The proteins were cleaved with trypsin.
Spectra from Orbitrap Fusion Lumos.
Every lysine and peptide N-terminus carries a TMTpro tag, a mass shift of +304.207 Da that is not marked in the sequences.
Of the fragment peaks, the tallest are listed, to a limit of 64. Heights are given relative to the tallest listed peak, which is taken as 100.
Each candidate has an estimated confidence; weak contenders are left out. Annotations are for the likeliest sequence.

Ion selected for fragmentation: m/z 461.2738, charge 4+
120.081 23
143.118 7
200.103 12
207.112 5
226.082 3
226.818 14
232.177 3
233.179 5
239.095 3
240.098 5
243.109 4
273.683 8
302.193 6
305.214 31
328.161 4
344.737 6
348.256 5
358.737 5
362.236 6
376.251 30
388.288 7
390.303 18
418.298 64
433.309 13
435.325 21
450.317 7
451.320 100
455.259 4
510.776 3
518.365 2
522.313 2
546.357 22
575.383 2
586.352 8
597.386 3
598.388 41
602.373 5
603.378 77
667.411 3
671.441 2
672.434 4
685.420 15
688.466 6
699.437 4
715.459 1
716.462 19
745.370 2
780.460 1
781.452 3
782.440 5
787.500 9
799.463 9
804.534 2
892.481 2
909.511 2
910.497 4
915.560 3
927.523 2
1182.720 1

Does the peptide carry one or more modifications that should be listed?
None to report.

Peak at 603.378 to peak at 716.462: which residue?
The spacing of 113.084 matches leucine or isoleucine (L/I), whose residue mass is 113.084.

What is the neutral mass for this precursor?
In daltons, 1841.066, from (m/z − 1.00728) × 4.

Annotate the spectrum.
451.320 y1
603.378 b3
418.298 b1
598.388 y2
305.214 whole tag
120.081 immonium F
546.357 b2
716.462 b4
390.303 a1
685.420 y3
433.309 y1-H2O
200.103 AQ internal
787.500 b5
799.463 y4
586.352 b3-NH3
688.466 a4
782.440 y4-NH3
328.161 AQQ internal
243.109 QN internal
455.259 y5-H2O^2+
699.437 b4-NH3
910.497 y5-NH3
915.560 b6
781.452 y4-H2O
667.411 y3-H2O
518.365 a2
909.511 y5-H2O
927.523 y5
575.383 a3

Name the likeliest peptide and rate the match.
LQGIAQQNSFK
Reliability: 0.99